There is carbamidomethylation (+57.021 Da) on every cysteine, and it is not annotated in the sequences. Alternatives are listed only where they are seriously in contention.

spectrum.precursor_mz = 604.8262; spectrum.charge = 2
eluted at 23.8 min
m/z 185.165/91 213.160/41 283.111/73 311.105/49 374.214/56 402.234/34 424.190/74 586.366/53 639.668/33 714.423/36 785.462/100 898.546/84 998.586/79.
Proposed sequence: M(+15.99)YLAQLVAQR
Certainty: 99%
PTMs: oxidation on M1
Monoisotopic mass: 1207.6383 Da
Intensity explained: 82%
Backbone bonds with an ion: 5 of 9
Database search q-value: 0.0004
Measured neutral mass: 1207.638 Da
Residues the ladder does not order: M1-Y2, L6-V7, A8-R10
Fragment matches:
185.165 → internal LV-CO
213.160 → internal LV
283.111 → a2
311.105 → b2
374.214 → y3
424.190 → b3
586.366 → y5
714.423 → y6
785.462 → y7
898.546 → y8

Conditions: Enzyme used for proteolysis: trypsin. Instrument for these spectra: Orbitrap Astral.